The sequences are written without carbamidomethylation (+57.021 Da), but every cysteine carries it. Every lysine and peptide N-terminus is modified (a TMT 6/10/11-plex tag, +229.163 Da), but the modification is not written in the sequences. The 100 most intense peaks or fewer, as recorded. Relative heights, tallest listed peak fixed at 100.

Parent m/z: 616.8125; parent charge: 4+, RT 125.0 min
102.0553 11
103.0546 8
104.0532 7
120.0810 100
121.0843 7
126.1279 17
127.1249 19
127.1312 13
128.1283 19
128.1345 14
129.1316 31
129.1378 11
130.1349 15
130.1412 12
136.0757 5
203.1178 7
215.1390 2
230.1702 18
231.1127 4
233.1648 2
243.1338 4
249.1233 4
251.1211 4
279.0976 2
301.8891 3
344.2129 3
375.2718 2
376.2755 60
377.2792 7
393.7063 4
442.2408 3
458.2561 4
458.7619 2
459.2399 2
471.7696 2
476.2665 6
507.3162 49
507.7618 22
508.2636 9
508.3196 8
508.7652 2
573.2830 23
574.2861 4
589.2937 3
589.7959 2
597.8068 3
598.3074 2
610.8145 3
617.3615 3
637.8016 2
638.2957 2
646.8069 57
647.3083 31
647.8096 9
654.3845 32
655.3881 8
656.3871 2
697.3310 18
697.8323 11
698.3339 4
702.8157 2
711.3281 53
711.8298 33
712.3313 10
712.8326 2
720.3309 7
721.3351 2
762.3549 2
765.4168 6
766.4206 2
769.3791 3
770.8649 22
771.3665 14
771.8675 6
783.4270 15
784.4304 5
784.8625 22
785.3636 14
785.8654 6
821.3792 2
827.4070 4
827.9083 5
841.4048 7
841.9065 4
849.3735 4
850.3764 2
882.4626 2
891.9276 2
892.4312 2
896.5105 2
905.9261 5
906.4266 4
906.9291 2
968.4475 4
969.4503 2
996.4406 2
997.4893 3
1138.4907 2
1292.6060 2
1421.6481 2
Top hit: NNDGRIDYDEFLEFMK - 0.99
PTMs: only the fixed ones
Elemental formula: C104[13C]8H168N24[15N]2O34S
Error: +2.5 ppm
Matched intensity: 83%
Bond coverage: 13 of 15
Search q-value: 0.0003
Organism: Mus musculus
Order taken from the database: G4-R5, I6-D7
Annotated peaks: 376.2755 is y1, 507.3162 is y2, 654.3845 is y3, 783.4270 is y4, 896.5105 is y5, 344.2129 is b1, 458.2561 is b2, 573.2830 is b3, 393.7063 is b5++, 507.7618 is b7++, 589.2937 is b8++, 1292.6060 is b9, 646.8069 is b9++, 1421.6481 is b10, 711.3281 is b10++, 784.8625 is b11++, 841.4048 is b12++, 905.9261 is b13++, 765.4168 is y4-H2O, 769.3791 is b5-NH3, 882.4626 is b6-NH3, 997.4893 is b7-NH3, 637.8016 is b9-H2O++, 638.2957 is b9-NH3++, 702.8157 is b10-NH3++, 215.1390 is int(LE-CO), 243.1338 is int(LE), 279.0976 is int(DY), 442.2408 is int(DGRI), 102.0553 is immonium E, 104.0532 is immonium M, 120.0810 is immonium F, 136.0757 is immonium Y, 230.1702 is whole tag, 126.1279 is tag reporter, 127.1249 is tag reporter, 127.1312 is tag reporter, 128.1283 is tag reporter, 128.1345 is tag reporter, 129.1316 is tag reporter, 129.1378 is tag reporter, 130.1349 is tag reporter, 130.1412 is tag reporter, 121.0843 is immonium F isotope, 377.2792 is y1 isotope, 508.2636 is b7++ isotope, 508.3196 is y2 isotope, 508.7652 is b7++ 2nd isotope, 574.2861 is b3 isotope, 589.7959 is b8++ isotope, 647.3083 is b9++ isotope, 647.8096 is b9++ 2nd isotope, 655.3881 is y3 isotope, 656.3871 is y3 2nd isotope, 711.8298 is b10++ isotope, 712.3313 is b10++ 2nd isotope, 712.8326 is b10++ 3rd isotope, 766.4206 is y4-H2O isotope, 784.4304 is y4 isotope, 785.3636 is b11++ isotope, 785.8654 is b11++ 2nd isotope, 841.9065 is b12++ isotope, 906.4266 is b13++ isotope, 906.9291 is b13++ 2nd isotope

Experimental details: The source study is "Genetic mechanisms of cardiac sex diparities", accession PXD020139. Taxon: Mus musculus. Hearts lysed with or without subcellular fractionation, reduced (TCEP), alkylated (CAM), methanol/chloroform precipitated, trypsin digested, TMT 10-plex labelled (adult) or label-free (e9.5), StageTip or high-pH reversed-phase fractionated into 10 fractions, LC-MS/MS on Q Exactive HF. For digestion, trypsin was used. Instrument used: Q Exactive HF. Fragmentation used: HCD.